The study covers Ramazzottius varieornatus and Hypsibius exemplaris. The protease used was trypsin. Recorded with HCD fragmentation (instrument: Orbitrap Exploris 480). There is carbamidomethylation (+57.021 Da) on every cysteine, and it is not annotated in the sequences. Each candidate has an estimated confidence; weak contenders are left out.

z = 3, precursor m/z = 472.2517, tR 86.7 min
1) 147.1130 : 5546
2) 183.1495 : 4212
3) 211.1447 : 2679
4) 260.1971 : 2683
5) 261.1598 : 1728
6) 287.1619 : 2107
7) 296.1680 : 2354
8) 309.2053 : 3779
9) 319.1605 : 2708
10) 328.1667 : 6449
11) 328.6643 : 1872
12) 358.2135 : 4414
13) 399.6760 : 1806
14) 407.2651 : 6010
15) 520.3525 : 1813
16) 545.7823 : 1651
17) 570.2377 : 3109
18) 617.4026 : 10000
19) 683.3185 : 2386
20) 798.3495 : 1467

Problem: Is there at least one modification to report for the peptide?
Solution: Yes. What should be reported: oxidation on M5.

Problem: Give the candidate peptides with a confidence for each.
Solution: DGLHM(ox)IDPIFLK
Estimated confidence: strong

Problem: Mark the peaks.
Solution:
y1	147.1130
int PI-CO	183.1495
int PI	211.1447
y2	260.1971
int IF	261.1598
y5 2+	309.2053
int PIF	358.2135
b7 2+	399.6760
y3	407.2651
y4	520.3525
b5	570.2377
y5	617.4026
b6	683.3185
b7	798.3495

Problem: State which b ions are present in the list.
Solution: b5, b6 and b7.

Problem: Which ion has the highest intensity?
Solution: m/z 617.4026 corresponds to y5, i.e. the last 5 residues (PIFLK), charge 1+.

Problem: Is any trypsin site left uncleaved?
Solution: Zero missed sites.